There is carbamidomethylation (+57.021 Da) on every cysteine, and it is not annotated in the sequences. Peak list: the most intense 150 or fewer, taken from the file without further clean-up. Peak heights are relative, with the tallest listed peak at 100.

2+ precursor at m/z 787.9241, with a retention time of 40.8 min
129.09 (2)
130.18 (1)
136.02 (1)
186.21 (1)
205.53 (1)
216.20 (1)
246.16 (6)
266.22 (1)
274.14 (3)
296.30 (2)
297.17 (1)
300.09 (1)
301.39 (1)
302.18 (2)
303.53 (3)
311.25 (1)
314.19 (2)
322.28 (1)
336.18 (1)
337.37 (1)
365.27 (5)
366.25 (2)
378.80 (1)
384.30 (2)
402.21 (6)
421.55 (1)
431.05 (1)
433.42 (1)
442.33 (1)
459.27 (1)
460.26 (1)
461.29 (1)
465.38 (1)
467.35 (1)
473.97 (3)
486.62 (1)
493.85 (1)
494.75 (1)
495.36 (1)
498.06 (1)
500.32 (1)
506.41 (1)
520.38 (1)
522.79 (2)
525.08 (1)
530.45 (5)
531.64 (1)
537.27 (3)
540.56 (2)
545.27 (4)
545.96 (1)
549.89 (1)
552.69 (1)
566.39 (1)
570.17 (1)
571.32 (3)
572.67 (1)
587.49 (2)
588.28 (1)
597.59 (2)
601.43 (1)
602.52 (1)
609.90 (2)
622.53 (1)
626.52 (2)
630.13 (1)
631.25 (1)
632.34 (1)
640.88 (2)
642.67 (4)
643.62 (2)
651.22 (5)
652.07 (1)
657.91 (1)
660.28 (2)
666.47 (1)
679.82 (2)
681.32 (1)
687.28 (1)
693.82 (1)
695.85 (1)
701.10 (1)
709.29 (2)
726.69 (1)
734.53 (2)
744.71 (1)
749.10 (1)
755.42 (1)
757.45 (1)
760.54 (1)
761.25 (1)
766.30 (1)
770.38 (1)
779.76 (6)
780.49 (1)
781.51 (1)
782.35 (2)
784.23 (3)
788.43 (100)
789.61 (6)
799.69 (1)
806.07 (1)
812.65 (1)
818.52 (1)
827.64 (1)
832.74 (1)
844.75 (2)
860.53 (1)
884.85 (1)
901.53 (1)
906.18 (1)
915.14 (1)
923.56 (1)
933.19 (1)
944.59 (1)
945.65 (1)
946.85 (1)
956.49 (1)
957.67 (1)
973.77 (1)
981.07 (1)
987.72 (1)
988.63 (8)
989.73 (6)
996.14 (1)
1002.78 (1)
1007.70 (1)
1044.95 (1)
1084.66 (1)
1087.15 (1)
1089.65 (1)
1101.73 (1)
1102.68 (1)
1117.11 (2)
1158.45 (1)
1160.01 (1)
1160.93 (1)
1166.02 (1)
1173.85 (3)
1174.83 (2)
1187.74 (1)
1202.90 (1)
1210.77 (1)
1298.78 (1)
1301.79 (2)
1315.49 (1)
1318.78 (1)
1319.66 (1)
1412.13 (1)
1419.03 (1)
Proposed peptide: CIQGKPIVNSISMK
Est. probability: 0.90
Also possible: none close
Modifications: only the fixed ones | Molecular formula: C67H119N19O20S2 | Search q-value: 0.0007 | Order not fixed by the main ion series: C1-I2, P6-I11, S12-K14
Fragment annotation: 988.63 is y9, 989.73 is y9 isotope, 402.21 is b3, 246.16 is a2, 365.27 is y3, 274.14 is b2, 1173.85 is y11, 384.30 is b3-H2O, 1174.83 is y11 isotope, 1301.79 is y12, 366.25 is y3 isotope, 459.27 is b4, 1210.77 is b11, 666.47 is b6-H2O, 461.29 is y4-NH3, 442.33 is b4-NH3, 780.49 is b7-NH3

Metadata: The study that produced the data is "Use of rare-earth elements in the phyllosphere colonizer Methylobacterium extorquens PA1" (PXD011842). Species of origin: Methylorubrum extorquens PA1. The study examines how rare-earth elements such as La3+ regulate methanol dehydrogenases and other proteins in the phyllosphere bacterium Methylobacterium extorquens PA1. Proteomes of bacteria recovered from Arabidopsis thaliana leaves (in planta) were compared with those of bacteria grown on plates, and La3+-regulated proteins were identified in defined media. Conditions of this sample: strain: PA1; material: bacterial cells. Cleavage enzyme: trypsin. Fragmentation: HCD; instrument: Orbitrap Fusion. Fragments were measured at unit resolution, so match them within 0.5 m/z.